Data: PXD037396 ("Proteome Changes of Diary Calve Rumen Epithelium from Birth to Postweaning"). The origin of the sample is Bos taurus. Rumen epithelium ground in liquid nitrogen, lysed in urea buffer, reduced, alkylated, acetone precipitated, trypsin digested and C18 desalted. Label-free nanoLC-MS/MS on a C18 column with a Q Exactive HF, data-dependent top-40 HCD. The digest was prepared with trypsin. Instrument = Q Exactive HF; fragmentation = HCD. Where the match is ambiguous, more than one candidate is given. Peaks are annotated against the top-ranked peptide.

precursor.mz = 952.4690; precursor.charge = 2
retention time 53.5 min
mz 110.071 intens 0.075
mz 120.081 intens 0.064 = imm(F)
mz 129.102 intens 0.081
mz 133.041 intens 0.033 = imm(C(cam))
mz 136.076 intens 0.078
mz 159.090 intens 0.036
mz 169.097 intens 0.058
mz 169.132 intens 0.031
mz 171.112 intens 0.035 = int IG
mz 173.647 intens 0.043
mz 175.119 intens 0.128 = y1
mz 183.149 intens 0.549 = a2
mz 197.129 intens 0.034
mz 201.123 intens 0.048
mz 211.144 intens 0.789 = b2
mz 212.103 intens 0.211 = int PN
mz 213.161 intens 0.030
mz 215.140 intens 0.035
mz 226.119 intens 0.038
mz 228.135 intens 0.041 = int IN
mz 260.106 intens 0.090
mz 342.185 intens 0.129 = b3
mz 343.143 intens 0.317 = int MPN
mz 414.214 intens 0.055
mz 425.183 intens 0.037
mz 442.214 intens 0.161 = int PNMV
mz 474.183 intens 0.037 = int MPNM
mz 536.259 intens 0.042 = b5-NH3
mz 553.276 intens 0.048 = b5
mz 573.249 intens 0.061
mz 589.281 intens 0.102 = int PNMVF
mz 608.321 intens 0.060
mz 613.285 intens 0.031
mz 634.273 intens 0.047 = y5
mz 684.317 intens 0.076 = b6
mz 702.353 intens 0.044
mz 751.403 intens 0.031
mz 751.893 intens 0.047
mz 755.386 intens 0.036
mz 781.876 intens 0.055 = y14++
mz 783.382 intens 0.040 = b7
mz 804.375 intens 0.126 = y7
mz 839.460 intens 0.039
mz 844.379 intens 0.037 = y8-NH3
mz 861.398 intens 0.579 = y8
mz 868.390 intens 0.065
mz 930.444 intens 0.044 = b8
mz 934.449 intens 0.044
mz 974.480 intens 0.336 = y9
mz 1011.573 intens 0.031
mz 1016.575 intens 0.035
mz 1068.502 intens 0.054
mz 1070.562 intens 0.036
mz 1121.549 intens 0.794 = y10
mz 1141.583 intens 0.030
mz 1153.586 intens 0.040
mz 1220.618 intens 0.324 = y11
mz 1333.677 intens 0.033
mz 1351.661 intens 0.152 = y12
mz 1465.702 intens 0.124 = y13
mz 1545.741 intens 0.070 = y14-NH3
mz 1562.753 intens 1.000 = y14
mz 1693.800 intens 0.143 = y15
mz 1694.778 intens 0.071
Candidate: PIMPNMVFIGGINC(+57.02)ANR (high, 99%)
Modifications: carbamidomethylation on C14
Molecular formula: C82H134N24O22S3
Precursor error: -1.7 ppm
Matched intensity: 81%
Bond coverage: 11 of 16
Observed mass: 1902.923 Da